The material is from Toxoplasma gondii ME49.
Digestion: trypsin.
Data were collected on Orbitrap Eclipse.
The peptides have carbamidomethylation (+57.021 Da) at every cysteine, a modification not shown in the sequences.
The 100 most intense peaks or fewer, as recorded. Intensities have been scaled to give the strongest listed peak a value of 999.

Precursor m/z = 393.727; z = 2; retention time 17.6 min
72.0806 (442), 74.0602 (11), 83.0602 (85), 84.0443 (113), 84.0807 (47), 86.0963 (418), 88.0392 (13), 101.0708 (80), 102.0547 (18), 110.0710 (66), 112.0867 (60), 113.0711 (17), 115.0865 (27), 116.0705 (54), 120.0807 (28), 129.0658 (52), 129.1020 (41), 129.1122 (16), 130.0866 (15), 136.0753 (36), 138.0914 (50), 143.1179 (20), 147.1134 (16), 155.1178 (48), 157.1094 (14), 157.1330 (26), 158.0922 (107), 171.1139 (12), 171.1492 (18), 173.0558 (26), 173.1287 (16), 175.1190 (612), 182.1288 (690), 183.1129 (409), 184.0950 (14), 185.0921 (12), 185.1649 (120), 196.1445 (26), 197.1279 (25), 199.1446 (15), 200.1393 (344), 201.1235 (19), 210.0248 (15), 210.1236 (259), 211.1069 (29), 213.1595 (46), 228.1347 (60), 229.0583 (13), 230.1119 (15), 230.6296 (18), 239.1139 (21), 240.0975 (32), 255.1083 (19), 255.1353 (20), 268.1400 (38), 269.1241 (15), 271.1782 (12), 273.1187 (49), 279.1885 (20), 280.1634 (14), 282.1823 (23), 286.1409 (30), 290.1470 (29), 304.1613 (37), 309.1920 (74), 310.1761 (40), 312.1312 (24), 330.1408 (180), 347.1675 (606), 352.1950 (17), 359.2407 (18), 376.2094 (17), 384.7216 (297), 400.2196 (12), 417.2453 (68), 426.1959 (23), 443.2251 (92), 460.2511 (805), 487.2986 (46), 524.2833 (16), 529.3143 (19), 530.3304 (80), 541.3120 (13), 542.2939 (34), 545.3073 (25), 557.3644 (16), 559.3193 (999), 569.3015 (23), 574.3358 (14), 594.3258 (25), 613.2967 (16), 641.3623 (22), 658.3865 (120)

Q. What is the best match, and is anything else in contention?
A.
1. QVVLGDR (confidence 0.99)

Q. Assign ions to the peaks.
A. 72.0806 -> Imm-V | 84.0443 -> Imm-Q-NH3 | 86.0963 -> Imm-L/I | 88.0392 -> Imm-D | 101.0708 -> a1 | 112.0867 -> Imm-R-NH3 | 129.1122 -> Imm-R | 143.1179 -> LG-CO internal | 157.1094 -> y1-H2O | 158.0922 -> y1-NH3 | 171.1139 -> LG internal | 171.1492 -> VV-CO internal | 173.0558 -> GD internal | 175.1190 -> y1 | 185.1649 -> VL-CO internal | 199.1446 -> VV internal | 200.1393 -> a2 | 210.1236 -> b2-H2O | 211.1069 -> b2-NH3 | 213.1595 -> VL internal | 228.1347 -> b2 | 230.6296 -> y4²⁺ | 273.1187 -> y2-NH3 | 280.1634 -> y5²⁺ | 286.1409 -> LGD internal | 290.1470 -> y2 | 309.1920 -> b3-H2O | 310.1761 -> b3-NH3 | 330.1408 -> y3-NH3 | 347.1675 -> y3 | 384.7216 -> precursor-H2O²⁺ | 443.2251 -> y4-NH3 | 460.2511 -> y4 | 541.3120 -> y5-H2O | 542.2939 -> y5-NH3 | 559.3193 -> y5 | 594.3258 -> b6-H2O | 641.3623 -> y6-NH3 | 658.3865 -> y6

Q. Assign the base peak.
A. The ion at m/z 559.3193 is y5, corresponding to the last 5 residues (VLGDR), charge 1+.

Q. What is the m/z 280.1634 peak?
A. The ion at m/z 280.1634 is y5²⁺, corresponding to the last 5 residues (VLGDR), charge 2+.

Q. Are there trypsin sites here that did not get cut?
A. None.